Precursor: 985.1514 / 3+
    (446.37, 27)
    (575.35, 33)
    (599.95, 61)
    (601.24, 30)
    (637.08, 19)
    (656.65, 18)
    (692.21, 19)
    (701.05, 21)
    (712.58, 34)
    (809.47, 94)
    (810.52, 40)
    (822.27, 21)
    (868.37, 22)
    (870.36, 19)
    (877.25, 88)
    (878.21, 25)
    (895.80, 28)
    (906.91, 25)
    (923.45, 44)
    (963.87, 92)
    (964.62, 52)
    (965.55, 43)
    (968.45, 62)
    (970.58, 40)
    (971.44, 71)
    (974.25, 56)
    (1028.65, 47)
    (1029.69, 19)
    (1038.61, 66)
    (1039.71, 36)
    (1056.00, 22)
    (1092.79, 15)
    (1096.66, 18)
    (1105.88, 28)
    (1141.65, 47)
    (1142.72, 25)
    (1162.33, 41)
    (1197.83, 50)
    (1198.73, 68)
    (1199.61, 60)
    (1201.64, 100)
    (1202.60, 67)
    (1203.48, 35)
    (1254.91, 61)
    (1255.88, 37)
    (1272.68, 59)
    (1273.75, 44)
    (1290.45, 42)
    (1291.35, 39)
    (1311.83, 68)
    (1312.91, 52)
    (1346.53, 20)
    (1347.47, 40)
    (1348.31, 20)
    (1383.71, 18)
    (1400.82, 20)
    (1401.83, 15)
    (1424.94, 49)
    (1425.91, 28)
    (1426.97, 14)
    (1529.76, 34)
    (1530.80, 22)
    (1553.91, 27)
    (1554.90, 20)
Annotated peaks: y_4 446.37 | y_5 575.35 | b_10++ 599.95 | y_11++ or y_17-H2O+++ 637.08 | b_11++ 656.65 | y_12++ 701.05 | y_6 712.58 | y_7 809.47 | y_7 isotope 810.52 | y_14++ 822.27 | b_15++ 877.25 | y_16++ 906.91 | y_8 923.45 | y_17++ 963.87 | y_9 1038.61 | y_9 isotope 1039.71 | y_19++ 1092.79 | b_9 1141.65 | b_9 isotope 1142.72 | b_10 1198.73 | b_10 isotope 1199.61 | y_10 1201.64 | y_10 isotope 1202.60 | b_21++ 1254.91 | y_11 1272.68 | y_11 isotope 1273.75 | b_22++ 1290.45 | b_11 1311.83 | b_11 isotope 1312.91 | y_12-NH3 1383.71 | y_12 1400.82 | y_12 isotope 1401.83 | b_12 1424.94 | b_12 isotope 1425.91 | y_13 1529.76 | y_13 isotope 1530.80 | b_13 1553.91 | b_13 isotope 1554.90
Ranking: {"[Carbamyl]-LNQSQREELGLIEQAYDNPHEALSR": "70%"}
Neutral mass: 2952.432 Da

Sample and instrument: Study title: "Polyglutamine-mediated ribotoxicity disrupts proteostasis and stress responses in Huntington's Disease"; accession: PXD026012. Species listed for the study: Homo sapiens and Mus musculus. The sample: method: CID, ion trap MS/MS peak list (MaxQuant). enzyme=trypsin. Fragments were measured at unit resolution, so match them within 0.5 m/z.